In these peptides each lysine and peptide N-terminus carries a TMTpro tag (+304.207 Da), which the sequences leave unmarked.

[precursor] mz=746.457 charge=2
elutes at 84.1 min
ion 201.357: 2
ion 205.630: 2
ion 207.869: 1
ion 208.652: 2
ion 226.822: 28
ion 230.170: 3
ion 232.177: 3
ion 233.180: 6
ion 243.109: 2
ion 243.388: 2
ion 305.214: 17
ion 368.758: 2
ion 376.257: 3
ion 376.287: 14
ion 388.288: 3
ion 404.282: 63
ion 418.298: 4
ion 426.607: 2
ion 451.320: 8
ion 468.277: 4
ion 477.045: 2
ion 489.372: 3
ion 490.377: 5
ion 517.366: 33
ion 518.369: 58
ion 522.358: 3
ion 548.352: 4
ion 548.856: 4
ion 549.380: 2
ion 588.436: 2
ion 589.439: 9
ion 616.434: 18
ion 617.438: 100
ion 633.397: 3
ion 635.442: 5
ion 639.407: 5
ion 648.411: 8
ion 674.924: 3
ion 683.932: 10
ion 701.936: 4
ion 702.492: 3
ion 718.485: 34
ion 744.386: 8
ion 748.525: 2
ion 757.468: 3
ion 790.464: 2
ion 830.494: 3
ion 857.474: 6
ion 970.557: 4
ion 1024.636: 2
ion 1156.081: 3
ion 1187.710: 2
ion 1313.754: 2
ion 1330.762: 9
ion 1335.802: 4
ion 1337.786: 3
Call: YFEILKA
Estimated probability: 0.90
Elemental formula: C60[13C]14H116N10[15N]4O17
Intensity explained: 10%
Backbone bonds with an ion: 5 of 6
Source protein: Transcriptional regulator (Bd3675, Q6MH81)
Organism: Bdellovibrio bacteriovorus
Order not fixed by the main ion series: F2-E3
Peak identities: {"cleaved tag": 305.214, "b1": 468.277, "y2": 522.358, "y3": 635.442, "b6++": 701.936, "b3": 744.386, "y4": 748.525, "b4": 857.474, "b5": 970.557, "y6": 1024.636}

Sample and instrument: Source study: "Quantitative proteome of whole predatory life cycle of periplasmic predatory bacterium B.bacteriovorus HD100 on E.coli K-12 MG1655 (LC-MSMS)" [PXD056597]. organism=Bdellovibrio bacteriovorus HD100. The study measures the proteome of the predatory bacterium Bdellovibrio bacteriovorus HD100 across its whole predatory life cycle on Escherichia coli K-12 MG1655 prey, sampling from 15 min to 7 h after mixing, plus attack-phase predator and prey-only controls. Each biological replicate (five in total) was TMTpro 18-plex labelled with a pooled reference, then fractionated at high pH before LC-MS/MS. Cell pellets boiled in SDS/DTT, SP3 cleanup, trypsin digestion, TMTpro 18-plex labelling with pooled reference, high-pH reversed-phase prefractionation into 9 pools, nano-LC C18 DDA on Orbitrap with HCD. Experimental condition: strain: HD100 and K-12 MG1655; material: cell pellet; genotype: wild type; medium: Ca/HEPES buffer. Digestion protease: trypsin. Measured on Orbitrap Fusion Lumos.